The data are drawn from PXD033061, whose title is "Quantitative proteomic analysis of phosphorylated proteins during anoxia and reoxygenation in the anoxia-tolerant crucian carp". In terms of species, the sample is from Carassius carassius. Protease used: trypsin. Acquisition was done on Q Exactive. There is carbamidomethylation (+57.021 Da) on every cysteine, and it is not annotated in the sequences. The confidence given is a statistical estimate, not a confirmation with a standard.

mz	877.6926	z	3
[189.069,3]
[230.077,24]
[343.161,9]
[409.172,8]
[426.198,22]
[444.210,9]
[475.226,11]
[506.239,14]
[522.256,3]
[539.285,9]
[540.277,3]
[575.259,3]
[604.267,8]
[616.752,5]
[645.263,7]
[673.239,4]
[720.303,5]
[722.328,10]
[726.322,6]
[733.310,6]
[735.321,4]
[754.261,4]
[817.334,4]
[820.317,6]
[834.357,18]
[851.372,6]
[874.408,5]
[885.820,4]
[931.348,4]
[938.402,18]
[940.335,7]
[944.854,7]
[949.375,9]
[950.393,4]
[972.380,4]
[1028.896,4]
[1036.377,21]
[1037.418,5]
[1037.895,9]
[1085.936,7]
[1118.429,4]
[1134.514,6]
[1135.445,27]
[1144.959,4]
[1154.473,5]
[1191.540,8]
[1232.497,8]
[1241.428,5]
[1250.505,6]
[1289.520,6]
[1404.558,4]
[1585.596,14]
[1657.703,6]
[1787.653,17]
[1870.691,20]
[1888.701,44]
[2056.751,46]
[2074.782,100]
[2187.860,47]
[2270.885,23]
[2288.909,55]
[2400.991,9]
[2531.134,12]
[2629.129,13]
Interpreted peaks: 475.23 y4; 604.27 y5 +E; 733.31 y6 +E; 834.36 y7 +T; 949.38 y8 +D; 1135.45 y10 +GE; 1787.65 y16; 1888.70 y17 +T; 944.85 y17++; 2074.78 y18 +W; 1037.90 y18++; 2187.86 y19 +L; 2288.91 y20 +T; 1144.96 y20++; 230.08 b2 +DN; 343.16 b3 +L; 444.21 b4 +T; 817.33 y7-NH3; 409.17 y7-NH3++; 1118.43 y10-NH3; 885.82 y16-NH3++; 1870.69 y17-H2O; 1028.90 y18-H2O++; 2270.89 y20-H2O; 426.20 b4-H2O; 539.29 b5-H2O
Sequence: DNLTLWTSDNQADGEDTEEGREN with a sodium ion in place of a proton (+21.982 Da); the site is not settled
Confidence: 90%
Precursor neutral mass: 2630.056 Da